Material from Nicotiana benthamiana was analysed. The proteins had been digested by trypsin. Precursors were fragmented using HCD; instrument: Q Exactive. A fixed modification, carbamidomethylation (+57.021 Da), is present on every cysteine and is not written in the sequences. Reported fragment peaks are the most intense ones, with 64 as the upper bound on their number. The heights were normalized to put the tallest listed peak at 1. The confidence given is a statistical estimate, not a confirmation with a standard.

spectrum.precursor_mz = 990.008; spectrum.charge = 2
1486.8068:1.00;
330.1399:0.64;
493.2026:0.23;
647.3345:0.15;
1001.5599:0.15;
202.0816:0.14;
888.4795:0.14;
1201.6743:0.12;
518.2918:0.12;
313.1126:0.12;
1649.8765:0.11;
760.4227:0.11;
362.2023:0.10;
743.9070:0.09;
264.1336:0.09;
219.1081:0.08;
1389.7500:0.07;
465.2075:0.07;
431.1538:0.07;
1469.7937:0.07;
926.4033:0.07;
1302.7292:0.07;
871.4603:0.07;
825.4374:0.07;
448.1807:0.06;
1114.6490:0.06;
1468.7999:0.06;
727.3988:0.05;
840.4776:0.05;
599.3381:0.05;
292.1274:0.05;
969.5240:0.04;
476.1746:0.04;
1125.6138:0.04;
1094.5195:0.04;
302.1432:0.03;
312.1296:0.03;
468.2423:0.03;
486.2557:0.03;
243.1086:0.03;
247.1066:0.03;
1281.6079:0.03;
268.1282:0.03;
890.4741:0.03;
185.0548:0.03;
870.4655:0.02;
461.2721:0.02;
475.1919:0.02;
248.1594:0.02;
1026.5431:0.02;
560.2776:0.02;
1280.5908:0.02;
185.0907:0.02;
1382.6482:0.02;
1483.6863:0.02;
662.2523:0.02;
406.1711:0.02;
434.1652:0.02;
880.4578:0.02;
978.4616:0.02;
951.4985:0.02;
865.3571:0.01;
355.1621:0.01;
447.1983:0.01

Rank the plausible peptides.
- SNQYPSTSLIQIEGVNTK (firm)

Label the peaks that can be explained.
185.0548 b(2)-17, 185.0907 internal-PS, 202.0816 b(2), 243.1086 internal-NQ, 248.1594 y(2), 264.1336 internal-QY-28, 292.1274 internal-QY, 302.1432 a(3), 312.1296 b(3)-18, 313.1126 b(3)-17, 330.1399 b(3), 362.2023 y(3), 406.1711 internal-NQY, 461.2721 y(4), 465.2075 a(4), 475.1919 b(4)-18, 476.1746 b(4)-17, 486.2557 internal-PSTSL, 493.2026 b(4), 518.2918 y(5), 599.3381 internal-PSTSLI, 647.3345 y(6), 743.9070 y(14)(2+), 760.4227 y(7), 825.4374 y(15)(2+), 870.4655 y(8)-18, 880.4578 y(16)-18(2+), 888.4795 y(8), 1001.5599 y(9), 1114.6490 y(10), 1201.6743 y(11), 1302.7292 y(12), 1389.7500 y(13), 1468.7999 y(14)-18, 1469.7937 y(14)-18 isotope, 1486.8068 y(14), 1649.8765 y(15)

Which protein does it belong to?
60S ribosomal protein L35a-3-like (LOC104217900, A0A1U7VEQ7, Nicotiana sylvestris), residues 26 to 43 (not unique: other genes encoding it, 4).

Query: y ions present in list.
y2, y3, y4, y5, y6, y7, y8, y9, y10, y11, y12, y13, y14 and y15.